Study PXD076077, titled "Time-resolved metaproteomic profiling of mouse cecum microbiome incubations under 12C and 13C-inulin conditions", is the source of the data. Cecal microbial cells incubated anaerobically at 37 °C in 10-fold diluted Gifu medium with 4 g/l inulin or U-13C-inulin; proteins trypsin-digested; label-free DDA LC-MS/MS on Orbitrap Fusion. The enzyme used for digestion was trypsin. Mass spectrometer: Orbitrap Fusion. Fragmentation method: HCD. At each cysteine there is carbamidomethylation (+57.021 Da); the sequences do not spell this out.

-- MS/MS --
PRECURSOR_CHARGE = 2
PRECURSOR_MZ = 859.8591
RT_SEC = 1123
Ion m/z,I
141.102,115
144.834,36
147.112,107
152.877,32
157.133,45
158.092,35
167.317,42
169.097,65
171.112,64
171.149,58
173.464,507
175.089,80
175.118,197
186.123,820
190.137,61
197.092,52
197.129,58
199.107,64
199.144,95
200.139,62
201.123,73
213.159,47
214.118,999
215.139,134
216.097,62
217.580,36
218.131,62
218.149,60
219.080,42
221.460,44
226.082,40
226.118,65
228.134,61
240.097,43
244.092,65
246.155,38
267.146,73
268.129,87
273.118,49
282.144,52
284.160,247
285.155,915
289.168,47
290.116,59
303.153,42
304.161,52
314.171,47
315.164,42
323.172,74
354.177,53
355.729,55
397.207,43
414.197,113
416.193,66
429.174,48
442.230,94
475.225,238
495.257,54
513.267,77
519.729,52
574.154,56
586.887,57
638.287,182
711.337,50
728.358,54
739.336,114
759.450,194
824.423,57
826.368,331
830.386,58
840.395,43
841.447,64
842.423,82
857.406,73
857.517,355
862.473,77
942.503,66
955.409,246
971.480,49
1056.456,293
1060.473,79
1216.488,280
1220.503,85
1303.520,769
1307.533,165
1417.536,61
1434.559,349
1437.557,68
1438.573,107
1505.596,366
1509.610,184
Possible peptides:
  NVAMSCTESTYGNER - 99%
Modifications: only the fixed ones
Calculated mass: 1717.7036 Da
Mass error: +0.0 ppm
Share of listed intensity explained: 57%
Bond coverage: 12 of 14
Annotated peaks: 214.118 (b2) | 285.155 (b3) | 186.123 (a2) | 1303.520 (y11) | 1505.596 (y13) | 1434.559 (y12) | 826.368 (y7) | 1056.456 (y9) | 1216.488 (y10) | 955.409 (y8) | 475.225 (y4) | 175.118 (y1) | 638.287 (y5) | 739.336 (y6) | 268.129 (b3-NH3) | 267.146 (b3-H2O) | 416.193 (b4) | 244.092 (internal NE) | 171.112 (internal VA) | 216.097 (internal NE-CO) | 1417.536 (y12-NH3) | 290.116 (internal AMS) | 519.729 (y9-H2O++) | 304.161 (y2) | 197.092 (b2-NH3) | 219.080 (internal MS) | 226.082 (internal NE-H2O) | 158.092 (y1-NH3)